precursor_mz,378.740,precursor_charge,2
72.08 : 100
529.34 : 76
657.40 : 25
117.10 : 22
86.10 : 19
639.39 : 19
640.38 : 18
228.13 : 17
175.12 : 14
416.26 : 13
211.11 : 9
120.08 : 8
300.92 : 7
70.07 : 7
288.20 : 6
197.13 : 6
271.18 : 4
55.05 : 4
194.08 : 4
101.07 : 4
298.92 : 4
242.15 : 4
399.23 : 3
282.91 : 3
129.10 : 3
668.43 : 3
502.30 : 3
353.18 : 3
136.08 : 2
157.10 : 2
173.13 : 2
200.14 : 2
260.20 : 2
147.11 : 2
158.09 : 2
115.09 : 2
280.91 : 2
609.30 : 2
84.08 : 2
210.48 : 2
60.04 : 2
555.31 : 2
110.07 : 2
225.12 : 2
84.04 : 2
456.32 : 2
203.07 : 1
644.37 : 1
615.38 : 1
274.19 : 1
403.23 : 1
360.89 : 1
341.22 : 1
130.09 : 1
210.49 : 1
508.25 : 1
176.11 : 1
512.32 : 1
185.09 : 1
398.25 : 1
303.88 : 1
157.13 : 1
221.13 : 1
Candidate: GVAIIQR (weak, 40%) or GVAIQIR (very weak, 20%)
Two adjacent residues could be the other way round.
Observed mass: 755.465 Da
Peaks accounted for for the first candidate: 72.08 = imm(V), 84.04 = imm(Q-NH3), 86.10 = imm(L/I), 101.07 = imm(Q), 129.10 = a2, 157.10 = b2, 158.09 = y1-NH3, 175.12 = y1, 200.14 = a3, 228.13 = b3, 242.15 = internal IQ, 341.22 = b4, 398.25 = y3-H2O, 399.23 = y3-NH3, 416.26 = y3, 512.32 = y4-NH3, 529.34 = y4

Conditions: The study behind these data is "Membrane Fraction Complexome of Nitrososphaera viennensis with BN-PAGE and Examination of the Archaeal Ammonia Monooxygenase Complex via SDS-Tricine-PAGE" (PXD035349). Origin (species): Nitrososphaera viennensis EN76. Sample details: strain: EN76; material: membrane fraction; medium: freshwater medium with ammonium chloride and pyruvate; setting: continuous bioreactor culture; extract: n-dodecyl-beta-D-maltoside solubilised membrane proteins, gel bands. Protease used: trypsin. These spectra were measured on Q Exactive HF. The software merged each recognised isotope cluster into one peak at charge 1.